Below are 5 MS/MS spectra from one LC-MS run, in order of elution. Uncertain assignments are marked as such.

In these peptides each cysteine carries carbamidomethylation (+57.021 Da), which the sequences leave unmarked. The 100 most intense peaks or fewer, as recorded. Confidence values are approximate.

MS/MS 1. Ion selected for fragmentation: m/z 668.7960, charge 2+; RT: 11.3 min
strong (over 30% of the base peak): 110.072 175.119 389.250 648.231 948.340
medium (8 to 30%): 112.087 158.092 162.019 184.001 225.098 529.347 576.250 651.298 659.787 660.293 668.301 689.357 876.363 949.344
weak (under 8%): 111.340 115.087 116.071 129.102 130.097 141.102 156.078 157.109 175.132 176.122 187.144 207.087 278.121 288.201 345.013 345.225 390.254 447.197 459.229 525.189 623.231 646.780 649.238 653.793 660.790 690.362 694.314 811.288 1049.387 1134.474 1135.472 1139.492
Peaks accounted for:
y1 +R: 175.119
y2 +I: 288.201
y3 +T: 389.250
y6 +GQD: 689.357
b2 +HS: 225.098
b6: 648.231
b9 +GQD: 948.340
b10 +T: 1049.387
b10^2: 525.189
y1-H2O: 157.109
y1-NH3: 158.092
b2-H2O: 207.087
b3-H2O: 278.121
prec-H2O^2: 659.787
immonium H: 110.072
immonium R-NH3: 112.087
y1 13C: 176.122
y3 13C: 390.254
b6 13C: 649.238
prec-H2O^2 13C: 660.293
prec-H2O^2 13C2: 660.790
y6 13C: 690.362
b9 13C: 949.344
Candidate peptides:
- HSASQDGQDTIR, carrying a sodium ion in place of a proton (+21.982 Da) at an undetermined site | 40%

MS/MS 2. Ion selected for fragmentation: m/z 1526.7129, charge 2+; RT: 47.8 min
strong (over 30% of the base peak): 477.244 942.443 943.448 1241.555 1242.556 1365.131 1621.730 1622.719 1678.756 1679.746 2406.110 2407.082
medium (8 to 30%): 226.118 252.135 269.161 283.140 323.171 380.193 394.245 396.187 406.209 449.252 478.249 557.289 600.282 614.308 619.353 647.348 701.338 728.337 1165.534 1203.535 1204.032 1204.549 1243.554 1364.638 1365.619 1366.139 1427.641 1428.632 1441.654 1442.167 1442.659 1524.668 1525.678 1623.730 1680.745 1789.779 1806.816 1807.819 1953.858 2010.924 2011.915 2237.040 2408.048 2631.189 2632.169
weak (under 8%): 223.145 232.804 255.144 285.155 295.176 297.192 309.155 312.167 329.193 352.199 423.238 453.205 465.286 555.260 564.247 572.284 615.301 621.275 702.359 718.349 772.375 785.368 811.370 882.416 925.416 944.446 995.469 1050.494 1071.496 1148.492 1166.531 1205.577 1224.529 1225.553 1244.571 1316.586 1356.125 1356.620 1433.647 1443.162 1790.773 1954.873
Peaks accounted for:
y3 +GPR: 329.193
y5 +PM: 557.289
y6 +G: 614.308
y7 +S: 701.338
y8 +A: 772.375
y10 +P[Oxidation]G: 942.443
y11 +E: 1071.496
y13 +P[Oxidation]G: 1241.555
y15 +GE: 1427.641
y16 +P: 1524.668
y17 +P: 1621.730
y17^2: 811.370
y18 +G: 1678.756
y19 +Q: 1806.816
y20 +F: 1953.858
y21 +G: 2010.924
y25: 2406.110
y25^2: 1203.535
y28 +PGA: 2631.189
y29^2 +P: 1364.638
y31^2 +PG: 1441.654
b8: 647.348
y2-NH3: 255.144
y3-NH3: 312.167
y10-NH3: 925.416
y13-NH3: 1224.529
y19-NH3: 1789.779
y29-NH3^2: 1356.125
a8: 619.353
internal PQ: 226.118
internal PGP: 252.135
internal GPQ: 283.140
internal GPPG: 309.155
internal PPGA: 323.171
internal QGPP: 380.193
internal P[Oxidation]GPQ: 396.187
internal PGPPG: 406.209
internal PGPPGA: 477.244
internal P[Oxidation]GPQGF: 600.282
internal PGPPGA 13C: 478.249
y10 13C: 943.448
y10 13C2: 944.446
y25^2 13C: 1204.032
y13 13C: 1242.556
y13 13C2: 1243.554
y29-NH3^2 13C: 1356.620
y29^2 13C: 1365.131
y15 13C: 1428.632
y31^2 13C: 1442.167
y31^2 13C2: 1442.659
y31^2 13C3: 1443.162
y16 13C: 1525.678
y18 13C: 1679.746
y18 13C2: 1680.745
y19-NH3 13C: 1790.773
y19 13C: 1807.819
y20 13C: 1954.873
y21 13C: 2011.915
Candidate peptides:
- GLPGPPGAP[Oxidation]GPQGFQGPPGEP[Oxidation]GEP[Oxidation]GASGPMGPR | 65%

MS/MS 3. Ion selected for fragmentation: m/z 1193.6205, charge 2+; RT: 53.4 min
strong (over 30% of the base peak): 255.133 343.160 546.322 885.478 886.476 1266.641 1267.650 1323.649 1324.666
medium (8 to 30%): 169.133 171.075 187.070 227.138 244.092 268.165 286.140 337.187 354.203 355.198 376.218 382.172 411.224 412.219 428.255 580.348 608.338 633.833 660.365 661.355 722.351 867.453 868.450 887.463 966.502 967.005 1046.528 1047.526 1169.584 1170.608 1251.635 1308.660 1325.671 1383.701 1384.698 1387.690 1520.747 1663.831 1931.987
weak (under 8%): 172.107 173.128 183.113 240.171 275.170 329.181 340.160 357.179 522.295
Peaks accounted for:
y3 +GAK: 275.170
y4 +T: 376.218
y6 +GL: 546.322
y7 +N: 660.365
y10 +PGA: 885.478
y13 +P[Oxidation]GN: 1169.584
y14 +P: 1266.641
y15 +G: 1323.649
y19: 1663.831
b2 +GE: 187.070
b3 +V: 286.140
b4 +G: 343.160
b10: 867.453
y10-NH3: 868.450
internal P[Oxidation]G: 171.075
internal GLP: 268.165
internal GLTG: 329.181
internal NPGA: 340.160
internal PGLS: 355.198
internal PP[Oxidation]GN: 382.172
internal PGLSG: 412.219
y10 13C: 886.476
y14 13C: 1267.650
Candidate peptides:
- GEVGLPGLSGPVGPP[Oxidation]GNPGANGLTGAK | 70%

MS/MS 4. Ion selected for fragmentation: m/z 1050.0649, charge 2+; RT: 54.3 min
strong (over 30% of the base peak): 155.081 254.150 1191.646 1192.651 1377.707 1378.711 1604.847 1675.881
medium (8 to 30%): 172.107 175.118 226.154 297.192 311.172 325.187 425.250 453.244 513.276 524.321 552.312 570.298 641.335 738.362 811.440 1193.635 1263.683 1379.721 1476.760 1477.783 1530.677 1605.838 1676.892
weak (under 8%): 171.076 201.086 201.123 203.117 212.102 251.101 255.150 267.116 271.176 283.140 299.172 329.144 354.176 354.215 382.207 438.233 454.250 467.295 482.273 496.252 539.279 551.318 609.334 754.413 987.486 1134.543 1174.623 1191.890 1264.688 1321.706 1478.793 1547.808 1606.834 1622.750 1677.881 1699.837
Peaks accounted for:
y1 +R: 175.118
y5: 513.276
y6 +G: 570.298
y7 +A: 641.335
y8 +I: 754.413
y9 +G: 811.440
y13: 1191.646
y15 +GE: 1377.707
y16 +V: 1476.760
y17 +A: 1547.808
y18 +G: 1604.847
y19 +A: 1675.881
b4: 325.187
b7 +VAG: 552.312
y5-NH3: 496.252
y13-NH3: 1174.623
a4: 297.192
a7: 524.321
internal PG: 155.081
internal P[Oxidation]G: 171.076
internal PGV: 254.150
internal VAGA: 299.172
internal PGVAG: 382.207
internal P[Oxidation]GPLG: 438.233
internal PGVAGA: 453.244
internal P[Oxidation]GPLGI: 551.318
internal PGV 13C: 255.150
internal PGVAGA 13C: 454.250
y13 13C: 1192.651
y15 13C: 1378.711
y15 13C2: 1379.721
y18 13C: 1605.838
y18 13C2: 1606.834
y19 13C: 1676.892
y19 13C2: 1677.881
Candidate peptides:
- GLPGVAGAVGEP[Oxidation]GPLGIAGPP[Oxidation]GAR | 65%

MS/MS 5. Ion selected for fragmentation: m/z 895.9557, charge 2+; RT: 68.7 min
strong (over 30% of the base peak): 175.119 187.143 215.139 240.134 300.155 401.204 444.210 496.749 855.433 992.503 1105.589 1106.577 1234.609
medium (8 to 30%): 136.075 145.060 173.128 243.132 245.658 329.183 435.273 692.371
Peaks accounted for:
y1 +R: 175.119
y3 +FI: 435.273
y5 +QE: 692.371
y6 +Y: 855.433
y7 +H: 992.503
y7^2: 496.749
y8 +L: 1105.589
y9 +E: 1234.609
b1 +[Carbamyl]-T: 145.060
b3 +IA: 329.183
b4 +D: 444.210
b2-H2O: 240.134
internal LE-CO: 215.139
internal LE: 243.132
internal IAD: 300.155
immonium Y: 136.075
Candidate peptides:
- [Carbamyl]-TIADLELHYQEFIR | 90%
Error: -1.7 ppm | Bond coverage: 10 of 13 | Taxon: Homo sapiens | Residues whose order the peaks leave open: I2-A3, Q10-E11, F12-I13

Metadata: Material from Homo sapiens was analysed. Sample conditions: material: skin, forearm (sun-exposed). enzyme=trypsin. The mass spectrometer used for acquisition was LTQ Orbitrap Velos.